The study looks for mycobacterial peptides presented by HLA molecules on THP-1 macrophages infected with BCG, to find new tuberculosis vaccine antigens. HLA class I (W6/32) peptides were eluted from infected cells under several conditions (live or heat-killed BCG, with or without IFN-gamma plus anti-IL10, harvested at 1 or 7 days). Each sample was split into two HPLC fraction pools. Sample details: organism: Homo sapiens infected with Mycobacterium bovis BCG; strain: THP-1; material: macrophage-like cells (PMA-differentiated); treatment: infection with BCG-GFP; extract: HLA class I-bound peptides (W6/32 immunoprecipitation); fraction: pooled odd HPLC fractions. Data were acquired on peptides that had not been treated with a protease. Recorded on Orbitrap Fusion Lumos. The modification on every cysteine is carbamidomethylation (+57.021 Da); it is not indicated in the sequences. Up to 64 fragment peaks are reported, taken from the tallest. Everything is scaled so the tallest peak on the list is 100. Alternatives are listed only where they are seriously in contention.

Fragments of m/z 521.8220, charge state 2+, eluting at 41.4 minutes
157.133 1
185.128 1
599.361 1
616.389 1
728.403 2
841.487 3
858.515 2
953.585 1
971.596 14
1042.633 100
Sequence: ALLETIRRA
Confidence in the match: 95%
Other candidates: ALELNKRKA (confidence 5%)
Mods: none
Elemental formula: C45H83N15O13
Theoretical neutral mass: 1041.6295 Da
Bond coverage: 4 of 8
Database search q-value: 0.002
Peak labels (best match):
1042.63	p
971.60	y8
841.49	y7-NH3
728.40	y6-NH3
858.52	y7
157.13	a2
953.59	b8
599.36	y5-NH3
616.39	y5
185.13	b2